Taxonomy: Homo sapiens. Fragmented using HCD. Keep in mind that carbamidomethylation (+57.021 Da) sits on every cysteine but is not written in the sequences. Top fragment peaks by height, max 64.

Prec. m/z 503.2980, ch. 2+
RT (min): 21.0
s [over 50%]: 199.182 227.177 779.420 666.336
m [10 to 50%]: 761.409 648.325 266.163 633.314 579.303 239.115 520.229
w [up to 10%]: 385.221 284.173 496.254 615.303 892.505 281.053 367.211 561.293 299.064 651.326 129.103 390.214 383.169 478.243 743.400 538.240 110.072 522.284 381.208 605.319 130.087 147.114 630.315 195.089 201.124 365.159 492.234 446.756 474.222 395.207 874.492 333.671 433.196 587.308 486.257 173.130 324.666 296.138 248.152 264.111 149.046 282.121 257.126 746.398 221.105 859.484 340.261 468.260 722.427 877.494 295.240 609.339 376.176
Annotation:
  147.114 y1
  284.173 y2
  385.221 y3
  522.284 y4
  579.303 y5
  666.336 y6
  333.671 y6(2+)
  779.420 y7
  390.214 y7(2+)
  892.505 y8
  446.756 y8(2+)
  227.177 b2
  340.261 b3
  722.427 b7
  859.484 b8
  129.103 y1-H2O
  130.087 y1-NH3
  266.163 y2-H2O
  367.211 y3-H2O
  561.293 y5-H2O
  648.325 y6-H2O
  324.666 y6-H2O(2+)
  761.409 y7-H2O
  381.208 y7-H2O(2+)
  874.492 y8-H2O
  199.182 a2
  173.130 internal IS-CO
  195.089 internal GH
  201.124 internal IS
  221.105 internal HT-H2O
  239.115 internal HT
  264.111 internal SGH-H2O
  282.121 internal SGH
  296.138 internal GHT
  376.176 internal HTH
  383.169 internal SGHT
  395.207 internal ISGH
  433.196 internal GHTH
  110.072 H immonium
Shortlist:
* ILISGHTHK (near certain)
Modified residues: none | Formula: C45H76N14O12 | Share of listed intensity explained: 81% | Bonds covered: 8 of 8 | Source protein: Vacuolar protein sorting-associated protein 29 (VPS29, Q9UBQ0) | Protein positions: 110-118 | Taxon: Homo sapiens | Neutral mass: 1004.581 Da | Order taken from the database: none